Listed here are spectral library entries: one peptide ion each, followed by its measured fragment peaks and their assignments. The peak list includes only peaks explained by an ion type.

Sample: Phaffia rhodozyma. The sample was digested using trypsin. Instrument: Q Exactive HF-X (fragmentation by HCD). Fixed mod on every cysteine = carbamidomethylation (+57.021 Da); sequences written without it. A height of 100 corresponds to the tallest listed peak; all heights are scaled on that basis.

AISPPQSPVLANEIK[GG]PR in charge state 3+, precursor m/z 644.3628
157.097 [36.1] (internal-SP-CO)
157.134 [100.0] (a2)
175.119 [27.2] (y1)
185.092 [23.4] (internal-SP)
185.128 [74.2] (b2)
226.118 [24.2] (internal-PQ)
272.157 [14.9] (b3)
272.173 [63.6] (y2)
313.150 [21.0] (internal-PQS)
410.203 [27.0] (internal-SPPQ)
514.310 [74.7] (y3)
606.323 [26.7] (internal-PPQSPV)
627.396 [68.2] (y4)
756.437 [34.1] (y5)
781.936 [33.4] (y13²⁺)
830.462 [98.4] (b15²⁺)
870.477 [58.4] (y6)
877.476 [15.4] (b9)
941.519 [37.4] (y7)
1054.596 [16.5] (y8)
1250.714 [26.6] (y10)
ID confidence: 99%

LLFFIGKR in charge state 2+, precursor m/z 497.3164
120.081 [45.5] (immonium F)
175.119 [59.1] (y1)
199.180 [85.0] (a2)
227.175 [47.9] (b2)
360.235 [22.8] (y3)
384.232 [29.4] (y6²⁺)
440.774 [15.1] (y7²⁺)
473.320 [34.1] (y4)
620.388 [55.4] (y5)
767.456 [100.0] (y6)
880.537 [11.5] (y7)
ID confidence: 99%

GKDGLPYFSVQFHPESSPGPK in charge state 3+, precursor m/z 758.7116
110.071 [12.0] (immonium H)
120.081 [10.2] (immonium F)
129.102 [50.7] (y1-H2O)
186.124 [32.8] (b2)
233.128 [15.3] (internal-PY-CO)
244.166 [9.3] (y2)
261.123 [20.4] (internal-PY)
283.140 [11.5] (b3-H2O)
301.150 [22.7] (b3)
358.172 [9.2] (b4)
398.239 [30.6] (y4)
408.191 [12.0] (internal-PYF)
443.260 [27.8] (a5)
453.246 [14.7] (b5-H2O)
471.255 [33.3] (b5)
698.848 [9.5] (y13²⁺)
772.380 [22.6] (y14²⁺)
798.399 [67.7] (y8)
902.438 [100.0] (y16²⁺)
935.459 [23.9] (y9)
1082.527 [18.9] (y10)
1210.579 [13.5] (y11)
1396.690 [10.1] (y13)
ID confidence: 99%